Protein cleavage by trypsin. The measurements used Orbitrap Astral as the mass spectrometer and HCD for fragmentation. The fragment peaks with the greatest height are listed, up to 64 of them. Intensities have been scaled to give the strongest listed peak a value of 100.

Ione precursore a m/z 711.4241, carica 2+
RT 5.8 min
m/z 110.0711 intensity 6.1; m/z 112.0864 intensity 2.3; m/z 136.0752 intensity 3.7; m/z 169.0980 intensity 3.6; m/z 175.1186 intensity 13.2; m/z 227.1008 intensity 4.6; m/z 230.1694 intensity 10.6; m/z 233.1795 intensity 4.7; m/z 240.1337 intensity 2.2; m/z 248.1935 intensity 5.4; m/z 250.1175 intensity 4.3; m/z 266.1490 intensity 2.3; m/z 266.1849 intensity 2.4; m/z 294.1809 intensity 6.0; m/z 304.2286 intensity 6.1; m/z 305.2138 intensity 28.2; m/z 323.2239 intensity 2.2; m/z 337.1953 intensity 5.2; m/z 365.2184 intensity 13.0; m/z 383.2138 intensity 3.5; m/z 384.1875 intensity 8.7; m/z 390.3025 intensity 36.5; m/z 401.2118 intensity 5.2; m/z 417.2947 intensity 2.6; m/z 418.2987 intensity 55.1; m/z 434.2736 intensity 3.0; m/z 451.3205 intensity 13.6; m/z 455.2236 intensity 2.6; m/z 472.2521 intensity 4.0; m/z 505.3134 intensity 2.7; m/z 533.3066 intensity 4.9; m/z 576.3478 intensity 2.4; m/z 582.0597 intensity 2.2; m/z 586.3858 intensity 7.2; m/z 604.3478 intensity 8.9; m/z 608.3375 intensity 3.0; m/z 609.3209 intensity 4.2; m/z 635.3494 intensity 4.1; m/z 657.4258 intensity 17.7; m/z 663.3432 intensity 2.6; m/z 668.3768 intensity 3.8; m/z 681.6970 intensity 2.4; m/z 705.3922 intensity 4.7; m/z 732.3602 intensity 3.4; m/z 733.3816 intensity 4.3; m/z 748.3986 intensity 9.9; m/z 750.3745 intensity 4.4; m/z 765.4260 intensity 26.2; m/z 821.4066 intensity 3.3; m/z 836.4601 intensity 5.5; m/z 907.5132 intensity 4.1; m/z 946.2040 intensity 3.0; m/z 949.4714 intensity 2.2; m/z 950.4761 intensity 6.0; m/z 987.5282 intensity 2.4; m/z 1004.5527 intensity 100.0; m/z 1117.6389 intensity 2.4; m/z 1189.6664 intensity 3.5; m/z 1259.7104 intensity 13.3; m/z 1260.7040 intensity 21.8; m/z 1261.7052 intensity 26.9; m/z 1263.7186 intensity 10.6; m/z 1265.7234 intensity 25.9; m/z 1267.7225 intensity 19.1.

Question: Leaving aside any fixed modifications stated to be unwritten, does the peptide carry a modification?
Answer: Yes, the peptide bears a TMTpro tag on the N-terminus.

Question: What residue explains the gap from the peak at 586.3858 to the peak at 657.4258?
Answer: Peak-to-peak difference 71.0400; matches alanine (A), residue mass 71.0371.

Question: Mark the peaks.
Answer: 175.1186 = y1 +R | 401.2118 = y3 +PE | 472.2521 = y4 +A | 668.3768 = y6 +PV | 765.4260 = y7 +P | 383.2138 = y7++ | 836.4601 = y8 +A | 907.5132 = y9 +A | 1004.5527 = y10 +P | 418.2987 = b1 +(tmtpro)-L | 586.3858 = b3 +PA | 657.4258 = b4 +A | 384.1875 = y3-NH3 | 455.2236 = y4-NH3 | 748.3986 = y7-NH3 | 987.5282 = y10-NH3 | 390.3025 = a1 | 169.0980 = int. PA | 227.1008 = int. PE | 240.1337 = int. PAA | 266.1490 = int. APP | 294.1809 = int. PPV | 365.2184 = int. APPV | 533.3066 = int. PAAPPV | 112.0864 = R-NH3 immonium | 305.2138 = whole tag

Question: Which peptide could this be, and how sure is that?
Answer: {"(tmtpro)-LPAAPPVAPER": "very high"}

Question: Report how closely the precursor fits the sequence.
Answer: Error -1.9 ppm vs. calculated m/z 711.4254.

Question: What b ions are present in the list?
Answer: b1, b3 and b4.

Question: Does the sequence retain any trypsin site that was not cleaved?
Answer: Zero missed sites.

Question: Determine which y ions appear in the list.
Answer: y1, y3, y4, y6, y7, y8, y9 and y10.